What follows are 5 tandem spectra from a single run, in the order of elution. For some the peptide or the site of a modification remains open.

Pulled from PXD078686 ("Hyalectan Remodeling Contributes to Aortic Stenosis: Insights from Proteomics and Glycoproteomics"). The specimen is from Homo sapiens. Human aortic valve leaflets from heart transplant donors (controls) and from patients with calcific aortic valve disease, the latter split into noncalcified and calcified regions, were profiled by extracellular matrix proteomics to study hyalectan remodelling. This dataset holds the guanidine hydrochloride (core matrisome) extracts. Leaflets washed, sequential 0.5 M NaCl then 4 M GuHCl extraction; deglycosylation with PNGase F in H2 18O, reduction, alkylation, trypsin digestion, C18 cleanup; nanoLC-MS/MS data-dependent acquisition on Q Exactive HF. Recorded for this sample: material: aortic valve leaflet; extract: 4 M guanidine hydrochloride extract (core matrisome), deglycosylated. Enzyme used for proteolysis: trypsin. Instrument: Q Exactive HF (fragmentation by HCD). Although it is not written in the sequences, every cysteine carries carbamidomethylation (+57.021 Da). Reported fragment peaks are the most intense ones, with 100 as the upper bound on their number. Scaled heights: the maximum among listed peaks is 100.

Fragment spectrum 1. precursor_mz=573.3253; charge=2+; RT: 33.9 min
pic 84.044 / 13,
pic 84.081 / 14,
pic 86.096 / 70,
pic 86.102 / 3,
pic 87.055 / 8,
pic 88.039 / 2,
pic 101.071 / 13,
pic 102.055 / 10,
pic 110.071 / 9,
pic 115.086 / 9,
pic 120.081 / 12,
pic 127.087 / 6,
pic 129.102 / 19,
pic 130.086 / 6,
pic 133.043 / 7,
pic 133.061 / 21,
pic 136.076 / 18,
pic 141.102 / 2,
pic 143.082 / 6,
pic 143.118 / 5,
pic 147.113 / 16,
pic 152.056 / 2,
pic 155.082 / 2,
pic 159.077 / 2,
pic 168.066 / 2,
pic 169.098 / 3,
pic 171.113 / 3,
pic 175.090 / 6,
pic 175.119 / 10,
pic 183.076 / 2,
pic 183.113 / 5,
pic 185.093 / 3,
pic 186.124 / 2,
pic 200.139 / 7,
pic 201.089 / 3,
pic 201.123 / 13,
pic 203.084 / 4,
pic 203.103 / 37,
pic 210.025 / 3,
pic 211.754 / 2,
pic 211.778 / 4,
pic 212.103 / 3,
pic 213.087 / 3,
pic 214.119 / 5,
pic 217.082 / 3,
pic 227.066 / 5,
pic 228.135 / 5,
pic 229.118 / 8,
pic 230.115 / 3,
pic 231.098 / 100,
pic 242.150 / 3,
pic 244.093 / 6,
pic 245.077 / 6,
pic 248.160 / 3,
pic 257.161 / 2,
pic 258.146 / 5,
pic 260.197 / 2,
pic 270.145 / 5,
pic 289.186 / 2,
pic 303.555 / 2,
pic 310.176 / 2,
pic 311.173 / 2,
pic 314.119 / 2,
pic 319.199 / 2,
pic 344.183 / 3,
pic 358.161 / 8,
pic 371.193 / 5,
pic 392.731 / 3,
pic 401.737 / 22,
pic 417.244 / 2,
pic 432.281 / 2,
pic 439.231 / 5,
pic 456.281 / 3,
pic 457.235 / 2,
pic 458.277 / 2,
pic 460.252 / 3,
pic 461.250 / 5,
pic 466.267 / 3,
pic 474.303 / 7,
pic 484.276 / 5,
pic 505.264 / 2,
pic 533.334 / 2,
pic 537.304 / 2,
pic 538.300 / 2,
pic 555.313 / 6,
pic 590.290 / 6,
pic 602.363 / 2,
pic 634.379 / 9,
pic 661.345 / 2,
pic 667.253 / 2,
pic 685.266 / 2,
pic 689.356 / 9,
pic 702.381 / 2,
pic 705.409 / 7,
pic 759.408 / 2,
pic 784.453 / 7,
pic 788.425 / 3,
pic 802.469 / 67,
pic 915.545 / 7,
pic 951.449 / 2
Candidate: TEIPATTLATK [99%]
From protein: Isoform 4 of Target of Nesh-SH3 (ABI3BP, Q7Z7G0-4); Organism: Homo sapiens; Order not fixed by the main ion series: T1-E2
Ions assigned: 84.044 -> immonium E-18 | 84.081 -> immonium K-17 | 86.096 -> immonium L/I | 102.055 -> immonium E | 129.102 -> y1-18 | 130.086 -> y1-17 | 141.102 -> internal PA-28 | 147.113 -> y1 | 169.098 -> internal PA | 203.103 -> a2 | 213.087 -> b2-18 | 231.098 -> b2 | 248.160 -> y2 | 270.145 -> internal PAT | 319.199 -> y3 | 344.183 -> b3 | 371.193 -> internal PATT | 392.731 -> y8-18(2+) | 401.737 -> y8(2+) | 432.281 -> y4 | 458.277 -> y9(2+) | 484.276 -> internal PATTL | 533.334 -> y5 | 555.313 -> internal PATTLA | 634.379 -> y6 | 705.409 -> y7 | 784.453 -> y8-18 | 802.469 -> y8 | 915.545 -> y9

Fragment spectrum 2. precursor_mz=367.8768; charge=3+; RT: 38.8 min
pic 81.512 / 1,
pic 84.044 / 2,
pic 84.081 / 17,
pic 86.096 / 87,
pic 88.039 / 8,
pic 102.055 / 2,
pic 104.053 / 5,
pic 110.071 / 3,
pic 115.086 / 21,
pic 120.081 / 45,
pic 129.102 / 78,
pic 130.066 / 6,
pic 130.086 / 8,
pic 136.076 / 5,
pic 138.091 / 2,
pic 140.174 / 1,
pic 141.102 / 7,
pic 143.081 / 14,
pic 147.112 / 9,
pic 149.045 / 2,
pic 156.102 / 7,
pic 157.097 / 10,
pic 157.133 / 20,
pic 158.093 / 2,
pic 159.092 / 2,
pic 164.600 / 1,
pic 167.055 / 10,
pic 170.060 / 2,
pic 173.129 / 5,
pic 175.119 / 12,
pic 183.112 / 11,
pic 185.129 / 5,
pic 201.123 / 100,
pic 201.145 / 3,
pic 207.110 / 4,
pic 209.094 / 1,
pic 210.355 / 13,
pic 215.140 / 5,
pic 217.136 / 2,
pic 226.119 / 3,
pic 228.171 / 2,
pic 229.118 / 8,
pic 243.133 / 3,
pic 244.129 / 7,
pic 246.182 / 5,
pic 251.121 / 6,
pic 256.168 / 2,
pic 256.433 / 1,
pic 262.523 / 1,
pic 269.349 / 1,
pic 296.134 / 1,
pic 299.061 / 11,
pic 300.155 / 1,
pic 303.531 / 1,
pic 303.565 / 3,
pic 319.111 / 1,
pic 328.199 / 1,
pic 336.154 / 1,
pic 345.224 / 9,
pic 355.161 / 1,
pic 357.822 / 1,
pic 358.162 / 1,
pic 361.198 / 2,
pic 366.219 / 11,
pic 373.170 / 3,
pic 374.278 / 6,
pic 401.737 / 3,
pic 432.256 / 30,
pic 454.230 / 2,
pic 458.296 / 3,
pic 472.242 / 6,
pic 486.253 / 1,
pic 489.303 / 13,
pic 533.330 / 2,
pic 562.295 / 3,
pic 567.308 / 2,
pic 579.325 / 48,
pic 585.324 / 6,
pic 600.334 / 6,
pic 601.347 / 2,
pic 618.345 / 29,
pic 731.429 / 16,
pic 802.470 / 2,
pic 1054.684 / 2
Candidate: DLAALEDKVK [99%]
From protein: Spectrin alpha chain, non-erythrocytic 1 (SPTAN1, Q13813); Organism: Homo sapiens; Order not fixed by the main ion series: D1-L2
Ions assigned: 84.044 -> immonium E-18 | 84.081 -> immonium K-17 | 86.096 -> immonium L/I | 88.039 -> a1 | 102.055 -> immonium E | 129.102 -> y1-18 | 130.086 -> y1-17 | 147.112 -> y1 | 201.123 -> a2 | 228.171 -> y2-18 | 229.118 -> b2 | 246.182 -> y2 | 256.168 -> internal LAA | 300.155 -> b3 | 355.161 -> internal EDK-18 | 358.162 -> internal LED | 366.219 -> y6(2+) | 373.170 -> internal EDK | 374.278 -> y3 | 401.737 -> y7(2+) | 472.242 -> internal EDKV | 486.253 -> internal LEDK | 489.303 -> y4 | 600.334 -> y5-18 | 618.345 -> y5 | 731.429 -> y6 | 802.470 -> y7

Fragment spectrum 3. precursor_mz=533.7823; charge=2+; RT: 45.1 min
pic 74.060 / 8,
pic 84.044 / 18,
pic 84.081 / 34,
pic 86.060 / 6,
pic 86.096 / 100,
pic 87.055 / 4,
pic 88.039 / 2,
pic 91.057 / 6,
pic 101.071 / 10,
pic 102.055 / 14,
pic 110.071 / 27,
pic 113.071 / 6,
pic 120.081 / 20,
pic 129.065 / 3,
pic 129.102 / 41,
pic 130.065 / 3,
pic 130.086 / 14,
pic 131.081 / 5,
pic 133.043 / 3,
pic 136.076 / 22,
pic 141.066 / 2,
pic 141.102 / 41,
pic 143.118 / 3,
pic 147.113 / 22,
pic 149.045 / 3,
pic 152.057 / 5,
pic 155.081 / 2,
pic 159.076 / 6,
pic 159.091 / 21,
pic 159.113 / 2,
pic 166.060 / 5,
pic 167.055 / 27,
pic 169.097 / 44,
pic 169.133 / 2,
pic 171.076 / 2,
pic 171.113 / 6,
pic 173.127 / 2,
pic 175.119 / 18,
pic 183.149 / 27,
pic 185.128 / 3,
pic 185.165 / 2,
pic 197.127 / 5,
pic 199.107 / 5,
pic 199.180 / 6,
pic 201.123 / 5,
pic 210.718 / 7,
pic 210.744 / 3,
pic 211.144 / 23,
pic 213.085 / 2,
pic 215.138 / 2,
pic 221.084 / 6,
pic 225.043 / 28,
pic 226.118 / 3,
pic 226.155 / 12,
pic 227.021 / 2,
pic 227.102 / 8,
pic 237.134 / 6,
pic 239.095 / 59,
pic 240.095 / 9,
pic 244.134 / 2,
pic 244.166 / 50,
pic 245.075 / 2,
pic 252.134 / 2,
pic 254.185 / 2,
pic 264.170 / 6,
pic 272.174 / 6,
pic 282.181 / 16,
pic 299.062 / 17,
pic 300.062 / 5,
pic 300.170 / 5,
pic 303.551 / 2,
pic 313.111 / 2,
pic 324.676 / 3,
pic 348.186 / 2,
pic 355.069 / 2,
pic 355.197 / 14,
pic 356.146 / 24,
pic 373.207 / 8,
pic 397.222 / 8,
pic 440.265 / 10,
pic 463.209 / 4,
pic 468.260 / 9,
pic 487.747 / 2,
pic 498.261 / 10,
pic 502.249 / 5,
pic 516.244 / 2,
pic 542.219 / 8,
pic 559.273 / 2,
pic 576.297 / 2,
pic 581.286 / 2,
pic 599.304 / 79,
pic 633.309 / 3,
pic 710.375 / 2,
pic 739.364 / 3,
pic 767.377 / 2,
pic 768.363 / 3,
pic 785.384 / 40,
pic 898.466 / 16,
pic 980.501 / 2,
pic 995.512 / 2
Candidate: APLWPEEPK [99%]
From protein: Isoform 3 of Target of Nesh-SH3 (ABI3BP, Q7Z7G0-3); Organism: Homo sapiens; Order not fixed by the main ion series: none
Ions assigned: 84.044 -> immonium E-18 | 84.081 -> immonium K-17 | 86.096 -> immonium L/I | 102.055 -> immonium E | 129.102 -> y1-18 | 130.086 -> y1-17 | 141.102 -> a2 | 147.113 -> y1 | 159.091 -> immonium W | 169.097 -> b2 | 183.149 -> internal PL-28 | 199.107 -> internal PE-28 | 211.144 -> internal PL | 226.155 -> y2-18 | 227.102 -> internal PE | 244.166 -> y2 | 254.185 -> a3 | 264.170 -> b3-18 | 272.174 -> internal LW-28 | 282.181 -> b3 | 300.170 -> internal LW | 355.197 -> y3-18 | 356.146 -> internal PEE | 373.207 -> y3 | 397.222 -> internal PLW | 440.265 -> a4 | 468.260 -> b4 | 498.261 -> y8(2+) | 502.249 -> y4 | 581.286 -> y5-18 | 599.304 -> y5 | 767.377 -> y6-18 | 768.363 -> y6-17 | 785.384 -> y6 | 898.466 -> y7 | 995.512 -> y8

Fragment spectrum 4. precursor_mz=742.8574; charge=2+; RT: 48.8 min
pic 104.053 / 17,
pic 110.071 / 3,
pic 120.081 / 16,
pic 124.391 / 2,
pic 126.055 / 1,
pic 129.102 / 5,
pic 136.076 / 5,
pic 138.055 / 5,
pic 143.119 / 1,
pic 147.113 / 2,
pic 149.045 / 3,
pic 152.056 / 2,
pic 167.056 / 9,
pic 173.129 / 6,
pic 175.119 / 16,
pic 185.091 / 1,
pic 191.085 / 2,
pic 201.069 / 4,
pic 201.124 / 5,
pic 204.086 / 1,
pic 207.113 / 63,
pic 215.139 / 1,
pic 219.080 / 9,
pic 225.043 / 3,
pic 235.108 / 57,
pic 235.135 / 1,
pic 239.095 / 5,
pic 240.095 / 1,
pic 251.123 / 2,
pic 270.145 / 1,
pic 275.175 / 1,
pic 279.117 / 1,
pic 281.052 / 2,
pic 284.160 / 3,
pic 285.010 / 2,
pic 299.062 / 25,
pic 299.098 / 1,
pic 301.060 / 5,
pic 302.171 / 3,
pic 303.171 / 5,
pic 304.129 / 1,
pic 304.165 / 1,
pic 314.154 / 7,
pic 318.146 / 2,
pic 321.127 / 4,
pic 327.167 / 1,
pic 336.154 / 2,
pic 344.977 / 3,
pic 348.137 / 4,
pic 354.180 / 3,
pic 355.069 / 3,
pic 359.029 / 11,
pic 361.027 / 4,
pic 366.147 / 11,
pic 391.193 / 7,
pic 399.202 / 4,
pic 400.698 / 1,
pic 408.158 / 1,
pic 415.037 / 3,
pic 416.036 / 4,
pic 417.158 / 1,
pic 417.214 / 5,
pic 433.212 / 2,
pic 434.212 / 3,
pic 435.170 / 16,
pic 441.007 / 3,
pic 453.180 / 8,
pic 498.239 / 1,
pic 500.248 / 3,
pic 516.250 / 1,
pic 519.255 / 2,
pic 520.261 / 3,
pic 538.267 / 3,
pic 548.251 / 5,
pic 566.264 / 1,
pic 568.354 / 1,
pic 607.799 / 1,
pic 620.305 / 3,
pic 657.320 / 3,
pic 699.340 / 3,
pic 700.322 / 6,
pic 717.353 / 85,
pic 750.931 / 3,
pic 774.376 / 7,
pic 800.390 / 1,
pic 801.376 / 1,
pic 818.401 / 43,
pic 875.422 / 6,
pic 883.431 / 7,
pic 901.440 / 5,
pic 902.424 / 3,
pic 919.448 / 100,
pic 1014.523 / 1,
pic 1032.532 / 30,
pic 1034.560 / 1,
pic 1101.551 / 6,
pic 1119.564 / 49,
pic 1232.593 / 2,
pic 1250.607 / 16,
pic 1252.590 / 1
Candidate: SFMSLTTPTQSER [99%]
From protein: Versican core protein (VCAN, P13611); Organism: Homo sapiens; Order not fixed by the main ion series: none
Ions assigned: 104.053 -> immonium M | 120.081 -> immonium F | 173.129 -> internal SL-28 | 175.119 -> y1 | 191.085 -> internal MS-28 | 201.069 -> internal MS-18 | 201.124 -> internal SL | 207.113 -> a2 | 215.139 -> internal LT | 219.080 -> internal MS | 235.108 -> b2 | 251.123 -> internal FM-28 | 279.117 -> internal FM | 284.160 -> internal SLT-18 | 302.171 -> internal SLT | 304.165 -> y2 | 327.167 -> internal PTQ | 348.137 -> b3-18 | 366.147 -> b3 | 391.193 -> y3 | 400.698 -> y7-18(2+) | 433.212 -> internal MSLT | 435.170 -> b4-18 | 453.180 -> b4 | 519.255 -> y4 | 538.267 -> a5 | 548.251 -> b5-18 | 566.264 -> b5 | 620.305 -> y5 | 699.340 -> y12(2+) | 700.322 -> y6-17 | 717.353 -> y6 | 800.390 -> y7-18 | 801.376 -> y7-17 | 818.401 -> y7 | 901.440 -> y8-18 | 902.424 -> y8-17 | 919.448 -> y8 | 1014.523 -> y9-18 | 1032.532 -> y9 | 1101.551 -> y10-18 | 1119.564 -> y10 | 1232.593 -> y11-18 | 1250.607 -> y11

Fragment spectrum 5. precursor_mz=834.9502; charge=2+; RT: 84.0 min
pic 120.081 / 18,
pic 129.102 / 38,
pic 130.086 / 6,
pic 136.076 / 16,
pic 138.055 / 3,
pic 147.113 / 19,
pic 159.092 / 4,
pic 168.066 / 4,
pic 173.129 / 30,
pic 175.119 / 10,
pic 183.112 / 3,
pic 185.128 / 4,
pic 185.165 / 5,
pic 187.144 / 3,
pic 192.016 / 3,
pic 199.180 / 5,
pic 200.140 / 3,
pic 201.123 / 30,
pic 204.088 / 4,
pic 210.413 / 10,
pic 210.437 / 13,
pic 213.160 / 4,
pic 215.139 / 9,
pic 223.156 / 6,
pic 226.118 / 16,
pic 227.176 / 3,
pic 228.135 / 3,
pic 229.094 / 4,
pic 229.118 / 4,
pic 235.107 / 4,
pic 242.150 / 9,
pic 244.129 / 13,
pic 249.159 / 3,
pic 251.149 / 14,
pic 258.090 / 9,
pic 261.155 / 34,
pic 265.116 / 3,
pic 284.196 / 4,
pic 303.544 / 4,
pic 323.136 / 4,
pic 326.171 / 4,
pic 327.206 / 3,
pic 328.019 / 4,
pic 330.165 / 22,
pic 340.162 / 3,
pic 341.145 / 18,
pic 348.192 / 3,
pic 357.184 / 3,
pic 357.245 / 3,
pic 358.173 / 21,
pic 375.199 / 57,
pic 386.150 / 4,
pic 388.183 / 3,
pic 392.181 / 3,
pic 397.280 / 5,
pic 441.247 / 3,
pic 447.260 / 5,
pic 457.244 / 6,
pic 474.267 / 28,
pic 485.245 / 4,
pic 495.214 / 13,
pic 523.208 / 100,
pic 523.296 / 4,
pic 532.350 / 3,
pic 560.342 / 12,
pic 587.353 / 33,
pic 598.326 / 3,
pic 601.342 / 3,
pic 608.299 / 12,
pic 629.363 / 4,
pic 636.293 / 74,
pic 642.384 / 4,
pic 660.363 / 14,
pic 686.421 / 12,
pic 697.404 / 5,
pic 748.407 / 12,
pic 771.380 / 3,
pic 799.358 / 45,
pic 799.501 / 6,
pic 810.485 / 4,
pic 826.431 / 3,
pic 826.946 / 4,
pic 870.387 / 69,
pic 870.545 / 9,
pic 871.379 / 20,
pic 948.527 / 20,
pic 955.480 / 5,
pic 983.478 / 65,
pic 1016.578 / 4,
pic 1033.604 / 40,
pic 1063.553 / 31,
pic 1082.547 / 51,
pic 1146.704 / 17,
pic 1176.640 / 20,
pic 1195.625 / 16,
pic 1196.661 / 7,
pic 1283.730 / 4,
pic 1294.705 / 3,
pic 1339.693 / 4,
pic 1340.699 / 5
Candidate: EQRNGPGMLVLTPTR [75%]; other [25%]
Ions assigned: 175.119 -> y1 | 457.244 -> y4-17 | 474.267 -> y4 | 587.353 -> y5 | 598.326 -> b11(2+) | 686.421 -> y6 | 799.501 -> y7 | 826.431 -> parent-17(2+) | 870.387 -> b8 | 955.480 -> a9 | 983.478 -> b9 | 1082.547 -> b10 | 1195.625 -> b11